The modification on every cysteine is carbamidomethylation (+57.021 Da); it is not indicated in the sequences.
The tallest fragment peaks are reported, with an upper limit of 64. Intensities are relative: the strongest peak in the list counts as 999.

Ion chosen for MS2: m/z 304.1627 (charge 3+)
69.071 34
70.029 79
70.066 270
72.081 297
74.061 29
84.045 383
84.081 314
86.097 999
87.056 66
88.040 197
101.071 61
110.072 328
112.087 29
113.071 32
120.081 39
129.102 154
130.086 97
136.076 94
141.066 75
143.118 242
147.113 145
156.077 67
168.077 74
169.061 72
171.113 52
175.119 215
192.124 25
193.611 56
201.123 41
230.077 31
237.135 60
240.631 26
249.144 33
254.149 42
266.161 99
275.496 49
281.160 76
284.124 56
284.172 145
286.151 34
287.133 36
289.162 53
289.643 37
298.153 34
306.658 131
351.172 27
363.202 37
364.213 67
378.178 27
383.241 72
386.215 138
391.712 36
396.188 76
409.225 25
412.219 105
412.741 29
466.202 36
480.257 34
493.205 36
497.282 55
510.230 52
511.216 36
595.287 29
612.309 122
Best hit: QGLDNVHK (confidence 0.99)
Chemical formula: C38H63N13O13
Explained intensity: 72%
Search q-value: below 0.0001
Source protein: Kinesin light chain 1 (Klc1, O88447)
Location: 495-502
Species: Mus musculus
Marked peaks:
- 86.097: immonium L/I
- 84.045: immonium Q-NH3
- 110.072: immonium H
- 84.081: immonium K-NH3
- 72.081: immonium V
- 143.118: int. GL-CO
- 88.040: immonium D
- 129.102: y1-H2O
- 147.113: y1
- 284.172: y2
- 306.658: y5++
- 612.309: y5
- 266.161: y2-H2O
- 130.086: y1-NH3
- 281.160: b3-H2O
- 396.188: b4-H2O
- 168.077: b2-H2O
- 169.061: b2-NH3
- 383.241: y3
- 87.056: immonium N
- 101.071: a1
- 237.135: int. VH
- 497.282: y4
- 510.230: b5-H2O
- 171.113: int. GL
- 363.202: y6++
- 466.202: int. DNVH
- 511.216: b5-NH3
- 391.712: y7++
- 480.257: y4-NH3
- 249.144: y4++
- 230.077: int. DN
- 74.061: y1++
- 595.287: y5-NH3
- 240.631: y4-NH3++
- 192.124: y3++

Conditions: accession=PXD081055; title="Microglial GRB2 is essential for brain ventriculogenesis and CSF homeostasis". The origin of the sample is Mus musculus. Protease: trypsin. Instrument and fragmentation method: Q Exactive Plus, HCD.